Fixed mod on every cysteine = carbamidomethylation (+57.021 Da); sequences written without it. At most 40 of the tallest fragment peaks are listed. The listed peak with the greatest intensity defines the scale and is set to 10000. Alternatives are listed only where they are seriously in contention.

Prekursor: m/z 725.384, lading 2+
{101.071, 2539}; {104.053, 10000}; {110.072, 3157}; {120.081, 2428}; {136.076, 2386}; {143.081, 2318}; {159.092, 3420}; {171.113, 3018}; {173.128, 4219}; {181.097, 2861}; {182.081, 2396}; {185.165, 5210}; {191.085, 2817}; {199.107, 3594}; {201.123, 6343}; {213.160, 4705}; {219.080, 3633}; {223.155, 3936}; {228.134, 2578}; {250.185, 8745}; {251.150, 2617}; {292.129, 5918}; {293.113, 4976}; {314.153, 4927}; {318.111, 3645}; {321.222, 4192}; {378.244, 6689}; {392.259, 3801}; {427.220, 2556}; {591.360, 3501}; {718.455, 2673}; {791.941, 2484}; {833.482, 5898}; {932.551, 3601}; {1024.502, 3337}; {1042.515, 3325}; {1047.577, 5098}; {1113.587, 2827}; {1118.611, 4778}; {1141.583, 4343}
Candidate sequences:
* ISMADVDLNVAAPK[+6.0201] - fairly confident, 90%
Formula: C56[13C]6H106N16O21S
Monoisotopic mass: 1448.7640 Da
Share of listed intensity explained: 42%
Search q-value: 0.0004
Organism: Mus musculus
Observed mass: 1448.753 Da
Stretches of unproven order: I1-S2, L8-V10, P13-K14
Peak assignments:
ion	m/z
immonium M	104.05
a(2)	173.13
b(2)	201.12
y(2)	250.19
b(3)-H2O	314.15
internal MAD	318.11
y(3)	321.22
y(4)	392.26
y(7)	718.46
y(8)	833.48
y(9)	932.55
y(10)	1047.58
y(11)	1118.61

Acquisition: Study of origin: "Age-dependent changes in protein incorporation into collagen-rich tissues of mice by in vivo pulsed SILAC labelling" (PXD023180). The sample was obtained from Mus musculus. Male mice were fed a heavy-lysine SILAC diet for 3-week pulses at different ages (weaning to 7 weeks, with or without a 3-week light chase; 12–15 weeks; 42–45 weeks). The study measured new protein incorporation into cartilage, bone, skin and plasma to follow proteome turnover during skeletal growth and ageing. Sample details: treatment: pulsed SILAC heavy lysine diet. Cleavage enzyme: trypsin. Fragmentation = HCD.